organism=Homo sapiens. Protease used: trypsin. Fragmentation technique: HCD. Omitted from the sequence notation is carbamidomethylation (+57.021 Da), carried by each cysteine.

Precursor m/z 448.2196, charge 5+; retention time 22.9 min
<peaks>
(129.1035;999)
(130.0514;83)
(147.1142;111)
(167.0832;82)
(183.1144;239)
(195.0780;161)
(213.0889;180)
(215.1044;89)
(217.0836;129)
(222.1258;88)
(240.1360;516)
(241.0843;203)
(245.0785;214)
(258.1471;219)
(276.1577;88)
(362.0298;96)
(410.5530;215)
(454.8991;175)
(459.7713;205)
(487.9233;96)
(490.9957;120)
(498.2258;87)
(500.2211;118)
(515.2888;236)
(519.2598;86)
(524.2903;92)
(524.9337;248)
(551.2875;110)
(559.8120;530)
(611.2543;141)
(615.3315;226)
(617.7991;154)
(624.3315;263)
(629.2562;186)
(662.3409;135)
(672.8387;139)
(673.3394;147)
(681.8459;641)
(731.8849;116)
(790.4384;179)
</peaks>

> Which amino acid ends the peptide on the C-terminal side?
Lysine, i.e. K.

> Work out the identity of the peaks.
| m/z | ion |
|---|---|
| 129.1035 | y1-H2O |
| 147.1142 | y1 |
| 215.1044 | internal-VD |
| 217.0836 | internal-DE-CO |
| 241.0843 | b2-H2O |
| 245.0785 | internal-DE |
| 258.1471 | y2-H2O |
| 276.1577 | y2 |
| 454.8991 | y11+++ |
| 459.7713 | y7++ |
| 487.9233 | y12+++ |
| 498.2258 | b4-H2O |
| 515.2888 | y4-H2O |
| 524.2903 | y8++ |
| 559.8120 | y9++ |
| 615.3315 | y10-H2O++ |
| 624.3315 | y10++ |
| 662.3409 | y5 |
| 672.8387 | y11-H2O++ |
| 673.3394 | y11-NH3++ |
| 681.8459 | y11++ |
| 790.4384 | y6 |

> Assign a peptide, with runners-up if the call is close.
1. EEEKMEVDEAEKKEEKEK [0.99]

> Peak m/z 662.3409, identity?
At m/z 662.3409 the ion is y5, which denotes the last 5 residues (EEKEK), charge 1+.

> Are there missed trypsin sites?
The number of missed sites is 4: after K4, K12, K13 and K16.

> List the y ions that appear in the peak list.
y1, y2, y5, y6, y7, y8, y9, y10, y11 and y12.

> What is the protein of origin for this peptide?
26S proteasome non-ATPase regulatory subunit 1 (PSMD1, Q99460), residues 850 to 867.